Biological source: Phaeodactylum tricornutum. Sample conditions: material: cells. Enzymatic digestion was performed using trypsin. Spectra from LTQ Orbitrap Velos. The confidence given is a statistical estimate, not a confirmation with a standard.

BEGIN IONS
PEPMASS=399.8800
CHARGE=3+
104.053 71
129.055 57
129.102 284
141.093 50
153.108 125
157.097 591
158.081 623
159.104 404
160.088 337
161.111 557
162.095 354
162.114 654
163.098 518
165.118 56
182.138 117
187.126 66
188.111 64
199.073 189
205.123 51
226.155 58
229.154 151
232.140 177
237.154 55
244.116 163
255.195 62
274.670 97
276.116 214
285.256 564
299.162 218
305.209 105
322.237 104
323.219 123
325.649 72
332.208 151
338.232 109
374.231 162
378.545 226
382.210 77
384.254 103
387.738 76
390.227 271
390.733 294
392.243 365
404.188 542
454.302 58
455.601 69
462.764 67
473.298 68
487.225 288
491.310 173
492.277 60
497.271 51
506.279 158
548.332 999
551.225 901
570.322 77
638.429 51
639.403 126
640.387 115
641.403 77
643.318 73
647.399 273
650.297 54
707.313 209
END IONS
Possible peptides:
* (+304.21)-SVGVM(+15.99)GDGR	confident, 99%
Molecular formula: C41[13C]7H84N15[15N]O17S
Precursor mass error: +4.6 ppm
Matched intensity: 36%
Bonds covered: 6 of 8
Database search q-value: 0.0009
Source protein: GMP synthase [glutamine-hydrolyzing] (PHATRDRAFT_27735, B7G0I5)
Location: 469-477
Taxon: Phaeodactylum tricornutum
Observed mass: 1196.618 Da
Stretches of unproven order: G6-D7, G8-R9
Annotated peaks:
- 104.053: imm(M)
- 232.140: y2
- 244.116: y5-CH4SO++
- 276.116: y5++
- 325.649: y6++
- 378.545: p-CH4SO+++
- 392.243: b1
- 404.188: y4
- 473.298: b2-H2O
- 487.225: y5-CH4SO
- 491.310: b2
- 548.332: b3
- 551.225: y5
- 643.318: y7-CH4SO
- 647.399: b4
- 650.297: y6
- 707.313: y7